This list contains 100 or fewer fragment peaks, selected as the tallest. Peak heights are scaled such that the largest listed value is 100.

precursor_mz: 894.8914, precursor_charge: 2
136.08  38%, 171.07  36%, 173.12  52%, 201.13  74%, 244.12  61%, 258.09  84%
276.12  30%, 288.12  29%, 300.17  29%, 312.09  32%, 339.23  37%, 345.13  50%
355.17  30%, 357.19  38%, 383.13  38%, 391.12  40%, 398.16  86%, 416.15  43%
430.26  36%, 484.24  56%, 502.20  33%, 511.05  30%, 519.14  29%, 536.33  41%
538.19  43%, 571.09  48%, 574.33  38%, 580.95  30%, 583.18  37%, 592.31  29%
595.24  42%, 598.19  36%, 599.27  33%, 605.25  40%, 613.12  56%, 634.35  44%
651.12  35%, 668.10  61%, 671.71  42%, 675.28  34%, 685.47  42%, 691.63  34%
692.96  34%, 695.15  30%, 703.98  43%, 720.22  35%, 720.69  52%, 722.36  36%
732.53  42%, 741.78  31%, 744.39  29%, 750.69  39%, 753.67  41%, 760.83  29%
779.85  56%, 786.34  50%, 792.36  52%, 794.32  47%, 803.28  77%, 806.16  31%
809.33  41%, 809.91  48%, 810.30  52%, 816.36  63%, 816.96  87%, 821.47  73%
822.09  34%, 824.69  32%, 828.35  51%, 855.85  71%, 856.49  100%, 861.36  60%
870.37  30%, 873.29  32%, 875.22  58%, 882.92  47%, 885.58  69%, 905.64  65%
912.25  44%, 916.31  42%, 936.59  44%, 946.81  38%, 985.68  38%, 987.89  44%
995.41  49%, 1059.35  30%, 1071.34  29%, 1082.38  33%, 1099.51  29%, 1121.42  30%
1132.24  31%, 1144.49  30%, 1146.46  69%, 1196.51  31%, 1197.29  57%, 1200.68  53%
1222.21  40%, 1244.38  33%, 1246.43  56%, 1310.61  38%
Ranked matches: {"ATGGEINSWSTM[+15.9949]FDEK": "99%"}
Explained intensity: 13%; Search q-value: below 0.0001; Protein: Extracellular solute-binding protein, family 1 (Tery_2816, Q110T2); Location: 145-160; Organism: Trichodesmium erythraeum; Order not fixed by the main ion series: A1-T2, G3-E5, I6-N7, E15-K16
Interpreted peaks: b2 at 173.12, y2 at 276.12, y3 at 391.12, b5-H2O at 398.16, b5 at 416.15, b6-H2O at 511.05, y4 at 538.19, y5 at 685.47, y6 at 786.34, y7 at 873.29, b9 at 916.31, y8 at 1059.35, y9 at 1146.46

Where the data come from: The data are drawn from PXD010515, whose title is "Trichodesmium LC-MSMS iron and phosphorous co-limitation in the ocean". The sample was sourced from Trichodesmium erythraeum IMS101. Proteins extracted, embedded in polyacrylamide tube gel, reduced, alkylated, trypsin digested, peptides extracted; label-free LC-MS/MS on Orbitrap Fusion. Recorded for this sample: strain: IMS101. The digesting enzyme was trypsin. Spectrometer: Orbitrap Fusion. MS2 resolution: low (0.5 m/z tolerance).